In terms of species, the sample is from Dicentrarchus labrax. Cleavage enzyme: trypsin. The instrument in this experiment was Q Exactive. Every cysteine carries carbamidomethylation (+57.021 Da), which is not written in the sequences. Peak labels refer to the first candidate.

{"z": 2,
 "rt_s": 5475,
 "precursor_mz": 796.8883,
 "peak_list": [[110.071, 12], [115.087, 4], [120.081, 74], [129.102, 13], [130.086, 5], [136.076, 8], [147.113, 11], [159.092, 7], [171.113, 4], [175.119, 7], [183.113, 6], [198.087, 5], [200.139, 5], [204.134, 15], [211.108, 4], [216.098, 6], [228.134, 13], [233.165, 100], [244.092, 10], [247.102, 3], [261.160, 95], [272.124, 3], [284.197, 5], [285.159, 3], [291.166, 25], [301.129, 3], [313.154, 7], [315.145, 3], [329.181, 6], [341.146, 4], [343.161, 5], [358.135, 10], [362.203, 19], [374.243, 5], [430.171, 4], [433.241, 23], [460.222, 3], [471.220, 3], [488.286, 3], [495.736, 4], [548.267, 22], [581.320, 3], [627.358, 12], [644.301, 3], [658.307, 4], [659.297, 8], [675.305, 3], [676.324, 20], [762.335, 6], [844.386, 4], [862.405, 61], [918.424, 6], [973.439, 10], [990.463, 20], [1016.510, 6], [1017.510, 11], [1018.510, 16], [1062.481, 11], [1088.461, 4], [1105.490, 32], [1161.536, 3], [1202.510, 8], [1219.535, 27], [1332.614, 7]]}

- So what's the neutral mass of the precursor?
  Take the m/z, subtract 1.00728, multiply what remains by 2, and you get 1591.762 Da.

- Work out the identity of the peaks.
  y1 (147.113), y2 (204.134), y3 (291.166), y4 (362.203), y5 (433.241), y6 (548.267), y7 (676.324), y8 (862.405), y9 (990.463), y9 2+ (495.736), y10 (1105.490), y11 (1219.535), y12 (1332.614), b2 (261.160), b3 (374.243), b4 (488.286), y1-H2O (129.102), y1-NH3 (130.086), y7-NH3 (659.297), y9-NH3 (973.439), y10-NH3 (1088.461), y11-NH3 (1202.510), a2 (233.165), ASG-H2O internal (198.087), IN-CO internal (200.139), ASG internal (216.098), IN internal (228.134), N(deam)Q internal (244.092), QW internal (315.145), INN(deam) internal (343.161), NN(deam)Q internal (358.135), N(deam)QW internal (430.171), INN(deam)Q internal (471.220), imm F (120.081), imm W (159.092)

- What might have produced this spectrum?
  1) LFINN(deam)QWQDAASGK (0.99)